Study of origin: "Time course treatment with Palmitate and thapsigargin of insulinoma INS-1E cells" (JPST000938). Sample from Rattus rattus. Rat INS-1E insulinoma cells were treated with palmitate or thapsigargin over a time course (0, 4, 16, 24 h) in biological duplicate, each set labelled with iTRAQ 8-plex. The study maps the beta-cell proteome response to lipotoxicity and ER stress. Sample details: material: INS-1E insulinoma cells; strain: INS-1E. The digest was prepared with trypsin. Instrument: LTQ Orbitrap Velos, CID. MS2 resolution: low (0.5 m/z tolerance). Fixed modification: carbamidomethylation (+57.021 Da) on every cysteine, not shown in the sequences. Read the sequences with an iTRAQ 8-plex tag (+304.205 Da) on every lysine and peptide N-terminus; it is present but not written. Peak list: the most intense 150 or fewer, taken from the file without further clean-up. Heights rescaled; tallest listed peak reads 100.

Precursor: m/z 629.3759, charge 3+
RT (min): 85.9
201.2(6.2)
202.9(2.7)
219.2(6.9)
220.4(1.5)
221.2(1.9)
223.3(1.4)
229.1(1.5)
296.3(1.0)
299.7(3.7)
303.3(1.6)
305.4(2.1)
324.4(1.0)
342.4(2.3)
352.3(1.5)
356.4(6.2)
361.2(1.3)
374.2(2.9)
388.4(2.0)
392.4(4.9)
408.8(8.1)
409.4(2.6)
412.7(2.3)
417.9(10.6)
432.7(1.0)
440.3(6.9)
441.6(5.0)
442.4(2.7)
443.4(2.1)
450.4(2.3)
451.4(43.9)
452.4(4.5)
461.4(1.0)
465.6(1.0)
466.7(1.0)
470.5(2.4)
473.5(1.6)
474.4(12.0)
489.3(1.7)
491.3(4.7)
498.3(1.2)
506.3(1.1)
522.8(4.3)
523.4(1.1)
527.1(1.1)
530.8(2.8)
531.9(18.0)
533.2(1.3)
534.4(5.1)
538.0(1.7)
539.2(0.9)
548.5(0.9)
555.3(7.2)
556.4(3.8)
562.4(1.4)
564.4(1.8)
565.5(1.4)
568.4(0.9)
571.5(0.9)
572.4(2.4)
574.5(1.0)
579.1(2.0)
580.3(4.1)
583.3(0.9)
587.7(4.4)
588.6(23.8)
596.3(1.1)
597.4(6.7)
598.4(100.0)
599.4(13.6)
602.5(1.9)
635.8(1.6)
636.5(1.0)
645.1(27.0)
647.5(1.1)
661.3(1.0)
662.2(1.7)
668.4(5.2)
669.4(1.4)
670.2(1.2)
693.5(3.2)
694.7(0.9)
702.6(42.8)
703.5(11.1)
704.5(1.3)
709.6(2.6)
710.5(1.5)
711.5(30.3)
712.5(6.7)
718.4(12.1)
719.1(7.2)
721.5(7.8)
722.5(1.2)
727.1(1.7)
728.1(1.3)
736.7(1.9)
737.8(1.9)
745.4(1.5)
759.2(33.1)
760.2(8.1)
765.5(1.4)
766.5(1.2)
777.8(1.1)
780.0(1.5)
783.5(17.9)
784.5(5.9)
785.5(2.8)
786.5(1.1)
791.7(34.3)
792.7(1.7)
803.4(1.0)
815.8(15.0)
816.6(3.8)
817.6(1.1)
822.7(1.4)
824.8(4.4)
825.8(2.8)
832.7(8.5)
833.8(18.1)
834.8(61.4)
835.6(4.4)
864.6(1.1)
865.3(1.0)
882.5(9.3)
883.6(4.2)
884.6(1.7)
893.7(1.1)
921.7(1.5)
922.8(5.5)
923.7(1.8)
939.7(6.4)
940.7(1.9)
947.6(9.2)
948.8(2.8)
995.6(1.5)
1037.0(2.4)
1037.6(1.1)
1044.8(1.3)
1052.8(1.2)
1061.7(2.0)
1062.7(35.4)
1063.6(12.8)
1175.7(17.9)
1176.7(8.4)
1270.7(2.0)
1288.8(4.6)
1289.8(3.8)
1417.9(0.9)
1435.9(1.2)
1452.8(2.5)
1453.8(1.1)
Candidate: SVETLLDLIM(ox)K
Assignment confidence: almost certain
Modifications: oxidation on M10 | Formula: C70[13C]14H148N18[15N]2O25S | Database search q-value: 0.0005 | Source protein: Ras-related protein Rab-27B (Rab27b, Q99P74) | Order taken from the database: E3-T4
Interpreted peaks: 598.4 (y2), 451.4 (y1), 1062.7 (b7), 711.5 (y3), 645.1 (b9^2), 588.6 (b8^2), 531.9 (b7^2), 1175.7 (b8), 599.4 (y2 M+1), 1063.6 (b7 M+1), 718.4 (b10^2), 474.4 (b6^2), 417.9 (b5^2), 947.6 (b6), 1176.7 (b8 M+1), 408.8 (b5-18^2), 721.5 (b4), 712.5 (y3 M+1), 939.7 (y5), 356.4 (y3^2), 392.4 (b1), 491.3 (b2), 1288.8 (b9), 452.4 (y1 M+1), 1289.8 (b9 M+1), 299.7 (y2^2), 948.8 (b6 M+1), 470.5 (y5^2), 940.7 (y5 M+1), 722.5 (b4 M+1)